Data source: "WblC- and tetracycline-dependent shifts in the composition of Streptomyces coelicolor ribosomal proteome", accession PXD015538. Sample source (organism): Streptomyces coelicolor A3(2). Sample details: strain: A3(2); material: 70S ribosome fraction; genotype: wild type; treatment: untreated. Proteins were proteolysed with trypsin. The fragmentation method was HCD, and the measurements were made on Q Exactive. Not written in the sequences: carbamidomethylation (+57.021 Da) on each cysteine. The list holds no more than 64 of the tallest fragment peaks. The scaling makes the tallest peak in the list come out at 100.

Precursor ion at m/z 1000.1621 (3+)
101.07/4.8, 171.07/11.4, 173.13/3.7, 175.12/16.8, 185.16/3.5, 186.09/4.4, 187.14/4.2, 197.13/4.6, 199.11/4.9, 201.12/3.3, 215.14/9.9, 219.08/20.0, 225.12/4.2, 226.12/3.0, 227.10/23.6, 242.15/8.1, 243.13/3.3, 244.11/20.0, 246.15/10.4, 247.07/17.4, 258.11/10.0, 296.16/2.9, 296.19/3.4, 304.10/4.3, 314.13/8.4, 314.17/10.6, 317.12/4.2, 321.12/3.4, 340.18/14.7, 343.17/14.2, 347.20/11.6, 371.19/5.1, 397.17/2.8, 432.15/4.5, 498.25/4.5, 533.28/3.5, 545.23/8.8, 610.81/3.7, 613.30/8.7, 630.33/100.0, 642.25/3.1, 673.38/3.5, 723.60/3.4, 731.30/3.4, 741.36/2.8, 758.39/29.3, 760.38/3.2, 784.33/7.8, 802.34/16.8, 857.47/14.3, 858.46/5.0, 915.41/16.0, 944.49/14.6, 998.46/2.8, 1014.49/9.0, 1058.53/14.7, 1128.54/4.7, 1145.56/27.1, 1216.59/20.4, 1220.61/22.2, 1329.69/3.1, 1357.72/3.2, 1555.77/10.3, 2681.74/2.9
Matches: {"DMGQLDAAIVTLQSPELASNSVQPWTAR": "99%"}
Theoretical neutral mass: 2997.4866 Da | Error: -7.4 ppm | Share of listed intensity explained: 81% | Bonds covered: 20 of 27 | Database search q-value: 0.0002 | From protein: Tetratricopeptide repeat protein (SCO1790, Q9S210) | Protein positions: 111-138 | Organism: Streptomyces coelicolor | Order not shown by the fragments: D1-M2, D6-A7, T11-S14, P15-E16, S21-V22
Ions assigned: 101.07 Q immonium | 173.13 VT-28 internal | 175.12 y_1 | 186.09 GQ internal | 187.14 TL-28 internal | 197.13 TL-18 internal | 199.11 PE-28 internal | 201.12 VT internal | 215.14 TL internal | 219.08 a_2 | 225.12 EL-18 internal | 226.12 QP internal | 227.10 PE internal | 242.15 QL internal | 243.13 EL internal | 246.15 y_2 | 247.07 b_2 | 258.11 DAA internal | 296.16 ELA-18 internal | 304.10 b_3 | 314.13 SPE internal | 314.17 ELA internal | 317.12 MGQ internal | 340.18 PEL internal | 347.20 y_3 | 371.19 y_6-17^2 | 432.15 b_4 | 498.25 PELAS internal | 533.28 y_4 | 545.23 b_5 | 613.30 y_5-17 | 630.33 y_5 | 642.25 b_6-18 | 731.30 b_7 | 741.36 y_6-17 | 758.39 y_6 | 784.33 b_8-18 | 802.34 b_8 | 915.41 b_9 | 944.49 y_8 | 1014.49 b_10 | 1058.53 y_9 | 1128.54 y_10-17 | 1145.56 y_10 | 1216.59 y_11 | 1329.69 y_12 | 1555.77 y_14